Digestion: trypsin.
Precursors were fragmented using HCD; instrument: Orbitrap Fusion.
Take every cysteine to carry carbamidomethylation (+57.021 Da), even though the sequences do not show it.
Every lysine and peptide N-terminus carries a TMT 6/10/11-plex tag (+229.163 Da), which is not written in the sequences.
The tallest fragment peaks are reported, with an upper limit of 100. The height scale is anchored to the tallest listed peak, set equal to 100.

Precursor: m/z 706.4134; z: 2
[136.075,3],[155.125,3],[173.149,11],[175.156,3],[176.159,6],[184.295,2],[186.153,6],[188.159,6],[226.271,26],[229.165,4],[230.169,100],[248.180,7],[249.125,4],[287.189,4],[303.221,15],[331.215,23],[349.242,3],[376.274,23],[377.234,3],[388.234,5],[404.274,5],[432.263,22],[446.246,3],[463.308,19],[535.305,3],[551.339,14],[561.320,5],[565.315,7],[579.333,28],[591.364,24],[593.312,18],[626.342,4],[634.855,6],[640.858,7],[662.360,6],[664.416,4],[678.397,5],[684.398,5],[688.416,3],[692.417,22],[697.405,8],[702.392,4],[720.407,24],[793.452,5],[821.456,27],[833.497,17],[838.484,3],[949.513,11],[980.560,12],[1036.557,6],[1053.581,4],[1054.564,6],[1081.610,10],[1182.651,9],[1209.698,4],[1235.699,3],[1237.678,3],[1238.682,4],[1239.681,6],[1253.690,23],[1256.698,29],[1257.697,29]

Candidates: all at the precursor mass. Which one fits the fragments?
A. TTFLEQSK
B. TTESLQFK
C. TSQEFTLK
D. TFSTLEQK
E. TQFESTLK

Candidate A. Tally of matched b and y ions: 14 for A, 6 for B, 4 for C, 5 for D and 4 for E.

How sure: 0.99
Interpreted peaks:
m/z 230.17: whole tag
m/z 249.13: int TF
m/z 303.22: a1
m/z 331.22: b1
m/z 376.27: y1
m/z 404.27: a2
m/z 432.26: b2
m/z 463.31: y2
m/z 551.34: a3
m/z 561.32: b3-H2O
m/z 579.33: b3
m/z 591.36: y3
m/z 692.42: b4
m/z 697.41: prec-H2O^2
m/z 702.39: y4-H2O
m/z 720.41: y4
m/z 821.46: b5
m/z 833.50: y5
m/z 949.51: b6
m/z 980.56: y6
m/z 1036.56: b7
m/z 1081.61: y7